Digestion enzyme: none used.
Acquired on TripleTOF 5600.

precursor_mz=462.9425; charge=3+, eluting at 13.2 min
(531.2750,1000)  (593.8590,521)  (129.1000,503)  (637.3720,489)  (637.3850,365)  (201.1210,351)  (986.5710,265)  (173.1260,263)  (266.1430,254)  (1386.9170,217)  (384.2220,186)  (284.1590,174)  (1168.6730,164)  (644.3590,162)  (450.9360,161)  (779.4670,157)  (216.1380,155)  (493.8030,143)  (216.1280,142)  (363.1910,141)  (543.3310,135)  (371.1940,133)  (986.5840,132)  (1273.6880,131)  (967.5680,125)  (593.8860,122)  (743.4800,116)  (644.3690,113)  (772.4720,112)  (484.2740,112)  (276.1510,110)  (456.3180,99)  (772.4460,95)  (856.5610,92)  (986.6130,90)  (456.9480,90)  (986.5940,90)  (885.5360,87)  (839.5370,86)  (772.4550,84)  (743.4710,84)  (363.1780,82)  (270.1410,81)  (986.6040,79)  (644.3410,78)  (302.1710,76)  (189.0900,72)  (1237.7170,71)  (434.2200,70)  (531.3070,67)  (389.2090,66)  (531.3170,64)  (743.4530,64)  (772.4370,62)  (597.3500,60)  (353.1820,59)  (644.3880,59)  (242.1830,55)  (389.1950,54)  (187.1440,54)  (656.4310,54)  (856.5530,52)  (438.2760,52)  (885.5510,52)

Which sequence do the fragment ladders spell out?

Precursor m/z = 462.9425, charge = 3+, neutral mass = 1385.806 Da.

y ions in order from the C-terminus, measured from water plus a proton (19.018):
y2 276.1510: +257.1332 = a gap that may be A + W, or E + K, or R + T (this step gives no order)
y3 363.1910: +87.0400 = S
y4 434.2200: +71.0290 = A
y5 531.2750: +97.0550 = P
y6 644.3590: +113.0840 = L/I
y7 772.4550: +128.0960 = K
y8 885.5360: +113.0810 = L/I
y9 986.5840: +101.0480 = T
MH+ minus the last y ion: 400.23 = residues left unassigned

b series (read from the N-terminus; start 1.007, a proton):
b2 201.1210: +200.1137 = a gap that may be L/I + S, or T + V (this step gives no order)
b3 302.1710: +101.0500 = T
b? 743.4710: +441.3000 = residues left unassigned
b? 856.5530: +113.0820 = L/I

b 302.1710 plus y 986.5840 differs from the neutral mass plus two protons by 99.07 = V

Result: <gap 200.1137>TVTLKLPAS<gap 257.1332>, incomplete where a mass is shown. Mass does not tell L from I, so L stands for either.

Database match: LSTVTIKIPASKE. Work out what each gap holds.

200.1137 Da is LS, whose residues add up to 200.116.
257.1332 Da is KE, whose residues add up to 257.138.
Peptide mass: 1385.813 Da (calculated).

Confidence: 99%
Assigned peaks: a2 (173.1260); ST internal (189.0900); b2 (201.1210); SK internal (216.1380); IK internal (242.1830); y5++ (266.1430); y2 (276.1510); b3-H2O (284.1590); b3 (302.1710); y3 (363.1910); PASK internal (384.2220); STVT internal (389.2090); y4 (434.2200); TIKI internal (456.3180); parent-H2O+++ (456.9480); b5-H2O (484.2740); y9++ (493.8030); y5 (531.2750); y10++ (543.3310); y11++ (593.8590); b6-H2O (597.3500); y12++ (637.3720); y6 (644.3590); b7 (743.4710); y7 (772.4550); b8-NH3 (839.5370); b8 (856.5530); y8 (885.5360); y9 (986.5840); y11-H2O (1168.6730)